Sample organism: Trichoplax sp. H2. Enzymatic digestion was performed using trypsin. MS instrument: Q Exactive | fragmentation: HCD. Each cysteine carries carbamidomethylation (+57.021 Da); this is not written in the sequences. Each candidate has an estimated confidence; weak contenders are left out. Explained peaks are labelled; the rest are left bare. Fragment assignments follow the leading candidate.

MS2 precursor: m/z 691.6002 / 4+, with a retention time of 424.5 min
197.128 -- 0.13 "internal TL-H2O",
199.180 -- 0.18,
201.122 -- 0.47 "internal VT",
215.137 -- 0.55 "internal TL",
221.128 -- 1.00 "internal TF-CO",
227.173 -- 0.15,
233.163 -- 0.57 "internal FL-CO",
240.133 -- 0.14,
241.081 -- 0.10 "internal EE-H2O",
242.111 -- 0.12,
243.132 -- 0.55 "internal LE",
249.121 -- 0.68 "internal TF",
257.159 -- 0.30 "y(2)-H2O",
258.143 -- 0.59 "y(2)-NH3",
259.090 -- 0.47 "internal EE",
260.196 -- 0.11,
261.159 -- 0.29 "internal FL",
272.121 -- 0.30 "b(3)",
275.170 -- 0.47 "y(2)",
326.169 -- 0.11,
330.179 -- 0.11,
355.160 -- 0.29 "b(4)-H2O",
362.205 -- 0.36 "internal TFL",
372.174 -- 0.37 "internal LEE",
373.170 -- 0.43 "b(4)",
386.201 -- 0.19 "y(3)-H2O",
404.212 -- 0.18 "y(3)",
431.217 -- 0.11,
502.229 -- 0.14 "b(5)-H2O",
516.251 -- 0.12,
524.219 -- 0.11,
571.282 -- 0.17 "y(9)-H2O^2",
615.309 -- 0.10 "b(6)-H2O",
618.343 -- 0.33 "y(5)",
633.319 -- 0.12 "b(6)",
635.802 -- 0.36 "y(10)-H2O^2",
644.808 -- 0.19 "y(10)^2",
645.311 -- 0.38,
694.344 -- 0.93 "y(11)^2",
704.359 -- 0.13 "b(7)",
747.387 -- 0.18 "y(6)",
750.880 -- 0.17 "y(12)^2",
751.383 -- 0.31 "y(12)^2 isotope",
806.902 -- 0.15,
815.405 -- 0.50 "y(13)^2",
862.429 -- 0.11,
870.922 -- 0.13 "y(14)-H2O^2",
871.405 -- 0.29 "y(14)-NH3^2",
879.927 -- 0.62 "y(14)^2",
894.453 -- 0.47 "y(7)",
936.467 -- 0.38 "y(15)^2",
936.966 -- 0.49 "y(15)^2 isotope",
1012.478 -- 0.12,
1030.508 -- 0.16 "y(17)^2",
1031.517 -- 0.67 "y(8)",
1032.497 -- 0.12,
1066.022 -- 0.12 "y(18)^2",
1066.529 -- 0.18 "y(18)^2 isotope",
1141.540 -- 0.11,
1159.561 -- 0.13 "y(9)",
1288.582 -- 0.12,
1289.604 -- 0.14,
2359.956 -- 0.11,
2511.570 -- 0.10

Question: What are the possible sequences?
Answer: GDVTFLASTLEEIVEQHFETLEQK
Assignment confidence: 99%
Also possible: none found

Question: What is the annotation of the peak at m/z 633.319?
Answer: m/z 633.319 is labelled b(6), which refers to the first 6 residues (GDVTFL), charge 1+.